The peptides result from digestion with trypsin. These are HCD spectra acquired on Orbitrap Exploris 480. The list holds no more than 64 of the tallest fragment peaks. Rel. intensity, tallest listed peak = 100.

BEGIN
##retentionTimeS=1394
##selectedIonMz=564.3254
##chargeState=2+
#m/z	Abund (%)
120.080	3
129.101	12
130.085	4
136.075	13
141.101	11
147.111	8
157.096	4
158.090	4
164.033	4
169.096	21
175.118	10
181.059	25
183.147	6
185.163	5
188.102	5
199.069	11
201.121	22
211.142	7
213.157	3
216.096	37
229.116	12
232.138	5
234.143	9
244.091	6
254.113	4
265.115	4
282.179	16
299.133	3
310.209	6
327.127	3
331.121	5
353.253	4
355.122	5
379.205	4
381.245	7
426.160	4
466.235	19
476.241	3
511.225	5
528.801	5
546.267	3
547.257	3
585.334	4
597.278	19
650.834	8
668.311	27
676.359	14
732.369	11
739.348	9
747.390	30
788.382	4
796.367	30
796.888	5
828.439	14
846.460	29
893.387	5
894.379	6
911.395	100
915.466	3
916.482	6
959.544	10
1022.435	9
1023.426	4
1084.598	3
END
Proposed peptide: APIVAISGSNAK
Confidence in the match: very strong, 99%
Matched intensity: 29%; Bonds covered: 7 of 11; Neutral mass: 1126.636 Da; Residues whose order the peaks leave open: I6-S7, G8-A11
Explained peaks: 129.101 is y1-H2O | 130.085 is y1-NH3 | 141.101 is a2 | 147.111 is y1 | 169.096 is b2 | 201.121 is y2-NH3 | 282.179 is b3 | 310.209 is PIV internal | 353.253 is a4 | 381.245 is b4 | 476.241 is y5 | 528.801 is y11²⁺ | 676.359 is y7 | 747.390 is y8 | 846.460 is y9 | 959.544 is y10